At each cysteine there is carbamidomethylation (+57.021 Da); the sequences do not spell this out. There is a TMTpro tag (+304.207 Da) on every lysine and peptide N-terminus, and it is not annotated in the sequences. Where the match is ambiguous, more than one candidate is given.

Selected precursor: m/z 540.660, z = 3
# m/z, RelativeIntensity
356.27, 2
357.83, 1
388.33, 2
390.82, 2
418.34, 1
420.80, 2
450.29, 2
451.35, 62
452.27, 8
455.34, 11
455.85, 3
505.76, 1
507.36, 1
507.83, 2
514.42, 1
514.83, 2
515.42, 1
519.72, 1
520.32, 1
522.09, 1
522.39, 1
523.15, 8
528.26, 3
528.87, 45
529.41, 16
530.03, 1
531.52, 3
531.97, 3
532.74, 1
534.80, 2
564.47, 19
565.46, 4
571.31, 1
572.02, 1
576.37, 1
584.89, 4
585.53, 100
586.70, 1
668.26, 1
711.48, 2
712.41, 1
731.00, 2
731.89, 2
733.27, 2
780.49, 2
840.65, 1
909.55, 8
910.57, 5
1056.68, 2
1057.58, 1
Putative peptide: LSFQEFLK
ID confidence: 0.99
Modified residues: only the fixed ones; Chemical formula: C65[13C]14H124N12[15N]4O19; Theoretical neutral mass: 1618.9580 Da; Backbone bonds with an ion: 3 of 7; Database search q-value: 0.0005; Protein: Follistatin-related protein 1 (FSTL1, Q12841); Location: 213-220; Taxon: Homo sapiens; Measured neutral mass: 1618.958 Da; Stretches of unproven order: L1-E5
Peak annotations:
451.35	y1
564.47	y2
711.48	y3
356.27	y3++
909.55	b5
455.34	b5++
528.87	b6++
585.53	b7++
534.80	prec-H2O+++
452.27	y1 13C
565.46	y2 13C
910.57	b5 13C

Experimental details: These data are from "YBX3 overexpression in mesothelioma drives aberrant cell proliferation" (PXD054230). The origin of the sample is Homo sapiens. OOPS (AGPC phase partition) interfaces and inputs solubilised in RapiGest, reduced, alkylated, trypsin digested, TMTpro labelled, high-pH reverse-phase fractionated; nano-LC C18 on Orbitrap Eclipse, DDA with TMT MS2/MS3. Experimental condition: material: cultured cells; extract: OOPS interface (RNA-bound proteins); mixed conditions: mesothelioma patient-derived cell lines 7T, 8T, 13T and healthy primary control cells. The digesting enzyme was trypsin. Acquired with CID fragmentation. Fragments were measured at unit resolution, so match them within 0.5 m/z.